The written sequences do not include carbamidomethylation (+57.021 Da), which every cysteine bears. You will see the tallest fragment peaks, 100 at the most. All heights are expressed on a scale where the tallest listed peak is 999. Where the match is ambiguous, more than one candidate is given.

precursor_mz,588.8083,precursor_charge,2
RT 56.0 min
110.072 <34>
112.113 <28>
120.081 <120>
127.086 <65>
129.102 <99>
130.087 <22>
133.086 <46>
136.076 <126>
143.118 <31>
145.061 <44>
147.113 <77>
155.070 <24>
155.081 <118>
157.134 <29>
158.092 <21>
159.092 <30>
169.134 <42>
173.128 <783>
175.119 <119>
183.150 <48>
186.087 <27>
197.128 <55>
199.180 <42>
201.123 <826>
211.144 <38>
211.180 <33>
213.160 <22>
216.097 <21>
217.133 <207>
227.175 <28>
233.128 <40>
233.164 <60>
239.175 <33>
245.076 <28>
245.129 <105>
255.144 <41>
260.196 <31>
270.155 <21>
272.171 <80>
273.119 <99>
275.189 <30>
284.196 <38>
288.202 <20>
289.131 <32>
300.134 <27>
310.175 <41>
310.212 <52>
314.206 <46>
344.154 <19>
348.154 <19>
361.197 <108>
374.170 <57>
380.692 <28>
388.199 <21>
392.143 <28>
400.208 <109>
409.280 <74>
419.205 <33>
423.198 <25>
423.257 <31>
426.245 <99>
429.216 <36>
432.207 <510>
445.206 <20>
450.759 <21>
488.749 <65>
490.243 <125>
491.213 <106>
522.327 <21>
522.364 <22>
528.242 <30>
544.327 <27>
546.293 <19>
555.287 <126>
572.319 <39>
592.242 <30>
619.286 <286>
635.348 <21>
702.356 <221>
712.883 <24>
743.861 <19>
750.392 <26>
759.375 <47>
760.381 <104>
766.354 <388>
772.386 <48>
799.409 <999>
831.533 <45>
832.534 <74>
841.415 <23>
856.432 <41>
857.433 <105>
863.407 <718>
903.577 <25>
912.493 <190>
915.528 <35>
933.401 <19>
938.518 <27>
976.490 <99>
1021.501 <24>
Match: TVLPFEAM[Oxidation]PR
ID confidence: 0.99
Mods: oxidation on M8; Chemical formula: C53H85N13O15S; Theoretical neutral mass: 1175.6009 Da; Share of listed intensity explained: 70%; Backbone bonds with an ion: 8 of 9; Protein match: Cytochrome P450 11B1, mitochondrial (CYP11B1, P15538); Protein's organism: Homo sapiens; Residues whose order the peaks leave open: T1-V2
Ions assigned:
120.081  imm(F)
158.092  y1-NH3
173.128  a2
175.119  y1
183.150  int(LP-CO)
201.123  b2
211.144  int(LP)
213.160  int(VL)
217.133  int(PF-CO)
245.129  int(PF)
255.144  y2-NH3
272.171  y2
310.212  int(VLP)
314.206  b3
348.154  int(FEA)
374.170  int(PFE)
400.208  y7-CH4SO^2
419.205  y3
423.198  y7-H2O^2
426.245  y4-CH4SO
432.207  y7^2
445.206  int(PFEA)
488.749  y8^2
490.243  y4
555.287  y5-CH4SO
592.242  int(PFEAM[Oxidation])
619.286  y5
702.356  y6-CH4SO
766.354  y6
799.409  y7-CH4SO
863.407  y7
912.493  y8-CH4SO
976.490  y8

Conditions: Organism(s): Homo sapiens. The sample: clinical group: histologically normal; time: adult; material: adrenal gland; extract: SDS-PAGE gel protein fractionation; method: gel fractionation, LTQ Orbitrap Elite; fraction: 19. Digestion enzyme: trypsin. Fragmentation was carried out by HCD.